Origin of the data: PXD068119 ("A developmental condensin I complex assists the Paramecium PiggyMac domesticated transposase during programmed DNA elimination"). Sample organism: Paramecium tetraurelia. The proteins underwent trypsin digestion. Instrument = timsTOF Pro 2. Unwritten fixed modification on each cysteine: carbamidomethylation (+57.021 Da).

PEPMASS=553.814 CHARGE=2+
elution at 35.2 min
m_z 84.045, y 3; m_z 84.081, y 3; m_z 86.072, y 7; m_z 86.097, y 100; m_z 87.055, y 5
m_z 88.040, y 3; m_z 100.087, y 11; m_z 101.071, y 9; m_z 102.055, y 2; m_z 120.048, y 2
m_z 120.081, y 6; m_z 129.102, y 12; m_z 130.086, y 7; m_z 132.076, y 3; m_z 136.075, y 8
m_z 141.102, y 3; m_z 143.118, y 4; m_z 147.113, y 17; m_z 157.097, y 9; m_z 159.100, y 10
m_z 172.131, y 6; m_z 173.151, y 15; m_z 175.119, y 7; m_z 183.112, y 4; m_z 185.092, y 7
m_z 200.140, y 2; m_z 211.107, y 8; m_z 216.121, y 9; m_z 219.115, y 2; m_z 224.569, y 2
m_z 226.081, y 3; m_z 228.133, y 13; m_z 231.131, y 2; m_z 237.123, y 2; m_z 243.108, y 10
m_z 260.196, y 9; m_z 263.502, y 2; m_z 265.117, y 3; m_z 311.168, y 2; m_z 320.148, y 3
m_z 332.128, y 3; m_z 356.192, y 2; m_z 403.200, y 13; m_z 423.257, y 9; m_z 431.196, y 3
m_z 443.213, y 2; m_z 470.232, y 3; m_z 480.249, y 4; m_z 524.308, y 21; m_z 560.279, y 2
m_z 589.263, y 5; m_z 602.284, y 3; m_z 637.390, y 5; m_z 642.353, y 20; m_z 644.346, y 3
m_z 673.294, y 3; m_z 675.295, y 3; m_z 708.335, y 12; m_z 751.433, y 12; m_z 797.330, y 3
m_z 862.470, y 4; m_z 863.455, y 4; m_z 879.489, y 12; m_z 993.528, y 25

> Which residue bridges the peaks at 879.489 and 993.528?
The residue matching the gap of 114.039 is asparagine (N), residue mass 114.043.

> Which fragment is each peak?
147.113 → y1
260.196 → y2
423.257 → y3
524.308 → y4
637.390 → y5
751.433 → y6
879.489 → y7
993.528 → y8
228.133 → b2
356.192 → b3
470.232 → b4
129.102 → y1-H2O
130.086 → y1-NH3
862.470 → y7-NH3
211.107 → b2-NH3
200.140 → a2
237.123 → int TY-CO
243.108 → int NQ
265.117 → int TY
84.045 → imm. Q-NH3
84.081 → imm. K-NH3
86.097 → imm. L/I
87.055 → imm. N
101.071 → imm. Q
136.075 → imm. Y

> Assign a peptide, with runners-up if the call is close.
1. INQNITYLK | very high

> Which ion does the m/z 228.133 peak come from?
The signal at m/z 228.133 is annotated b2: the first 2 residues (IN), charge 1+.